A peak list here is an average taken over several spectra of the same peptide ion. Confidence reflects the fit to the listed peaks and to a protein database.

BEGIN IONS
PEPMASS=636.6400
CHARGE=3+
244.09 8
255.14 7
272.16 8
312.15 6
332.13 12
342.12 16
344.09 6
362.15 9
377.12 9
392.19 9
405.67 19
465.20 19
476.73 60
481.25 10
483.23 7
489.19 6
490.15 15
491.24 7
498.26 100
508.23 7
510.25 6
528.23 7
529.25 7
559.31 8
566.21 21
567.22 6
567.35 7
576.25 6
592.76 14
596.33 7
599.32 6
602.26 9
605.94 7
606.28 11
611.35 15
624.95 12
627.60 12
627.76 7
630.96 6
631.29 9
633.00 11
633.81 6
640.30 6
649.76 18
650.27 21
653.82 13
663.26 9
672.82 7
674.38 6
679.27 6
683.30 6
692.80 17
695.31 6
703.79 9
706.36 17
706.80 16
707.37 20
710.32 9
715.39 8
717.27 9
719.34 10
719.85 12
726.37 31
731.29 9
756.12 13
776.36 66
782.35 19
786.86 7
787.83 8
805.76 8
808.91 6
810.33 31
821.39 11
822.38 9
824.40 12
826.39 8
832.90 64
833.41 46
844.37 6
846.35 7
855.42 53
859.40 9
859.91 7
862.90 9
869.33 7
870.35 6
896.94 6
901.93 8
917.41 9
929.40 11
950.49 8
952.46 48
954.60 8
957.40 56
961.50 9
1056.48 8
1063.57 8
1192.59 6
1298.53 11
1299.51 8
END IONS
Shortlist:
  DQINMDEIKDPVESFK 99%
Mods: none
Chemical formula: C82H130N20O30S
Monoisotopic mass: 1906.8982 Da
Intensity explained: 26%
Cleavages seen: 11 of 15
Order taken from the database: I8-K9, E13-K16
Identified fragments: [(244.09, "b2"), (510.25, "y4"), (592.76, "b10-18^2+"), (596.33, "y10^2+"), (602.26, "b5"), (630.96, "precursor-17^3+"), (631.29, "precursor-17^3+ isotope"), (650.27, "b11^2+"), (653.82, "y11^2+"), (706.36, "y6"), (710.32, "y12-18^2+"), (717.27, "b6"), (719.34, "y12^2+"), (719.85, "y12^2+ isotope"), (776.36, "y13^2+"), (821.39, "y7"), (822.38, "y7 isotope"), (824.40, "y14-17^2+"), (832.90, "y14^2+"), (833.41, "y14^2+ isotope"), (846.35, "b7"), (896.94, "y15^2+")]

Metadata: This sample is of Zea mays origin. Method used for fragmentation: CID.